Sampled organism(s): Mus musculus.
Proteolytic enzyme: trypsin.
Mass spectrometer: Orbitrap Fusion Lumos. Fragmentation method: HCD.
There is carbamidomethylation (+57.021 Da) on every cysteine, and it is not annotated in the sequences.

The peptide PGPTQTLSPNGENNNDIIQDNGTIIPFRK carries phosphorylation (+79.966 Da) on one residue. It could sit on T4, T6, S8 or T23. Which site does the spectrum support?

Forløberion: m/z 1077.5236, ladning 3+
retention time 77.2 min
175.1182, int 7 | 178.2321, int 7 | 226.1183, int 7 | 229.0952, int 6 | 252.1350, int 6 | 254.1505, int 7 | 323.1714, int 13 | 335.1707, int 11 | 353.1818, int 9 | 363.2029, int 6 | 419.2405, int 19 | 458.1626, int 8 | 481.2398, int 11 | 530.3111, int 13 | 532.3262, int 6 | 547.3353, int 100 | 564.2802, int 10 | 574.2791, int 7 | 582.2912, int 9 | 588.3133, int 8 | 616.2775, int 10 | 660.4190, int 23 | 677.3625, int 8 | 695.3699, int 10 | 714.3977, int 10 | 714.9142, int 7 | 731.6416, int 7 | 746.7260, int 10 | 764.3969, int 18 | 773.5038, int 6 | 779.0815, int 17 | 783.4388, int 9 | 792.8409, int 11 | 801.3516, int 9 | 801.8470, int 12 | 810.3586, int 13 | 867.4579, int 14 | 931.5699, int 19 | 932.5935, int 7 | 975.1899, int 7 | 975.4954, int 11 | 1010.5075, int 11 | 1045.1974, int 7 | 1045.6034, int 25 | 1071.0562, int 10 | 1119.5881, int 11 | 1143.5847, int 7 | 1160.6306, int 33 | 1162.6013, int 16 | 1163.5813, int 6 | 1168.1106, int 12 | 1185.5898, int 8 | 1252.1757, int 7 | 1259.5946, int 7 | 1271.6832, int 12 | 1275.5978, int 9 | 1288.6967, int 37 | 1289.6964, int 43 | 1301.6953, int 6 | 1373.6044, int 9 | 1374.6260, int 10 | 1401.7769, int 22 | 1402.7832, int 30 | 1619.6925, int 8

The site that agrees with b6 at 582.2912 and b7 at 695.3699 is S8 and not T6. Judged by b4 at 353.1818, b5 at 481.2398 and b7 at 695.3699, the fit is to S8 and not to T4. The ion evidence from y9 at 1045.6034, y10 at 1160.6306 and y11 at 1288.6967 matches a modified S8 and not a modification on T23. The residue carrying it is S8: PGPTQTLS[Phospho]PNGENNNDIIQDNGTIIPFRK.

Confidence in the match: firm, 99%
Assigned peaks: y4 at 547.3353, y11 M+1 at 1289.6964, y11 at 1288.6967, y10 at 1160.6306, y12 M+1 at 1402.7832, y9 at 1045.6034, y5 at 660.4190, y12 at 1401.7769, y8 at 931.5699, b8-98 at 764.3969, y4-17 at 530.3111, y11-17 at 1271.6832, b10-98 at 975.4954, b5 at 481.2398, b4-18 at 335.1707, b7 at 695.3699, b6-18 at 564.2802, b13-98 at 1275.5978, b4 at 353.1818, b6 at 582.2912, b7-18 at 677.3625, int(NNND) at 458.1626, y22-18(2+) at 1259.5946, y6 at 773.5038, b3 at 252.1350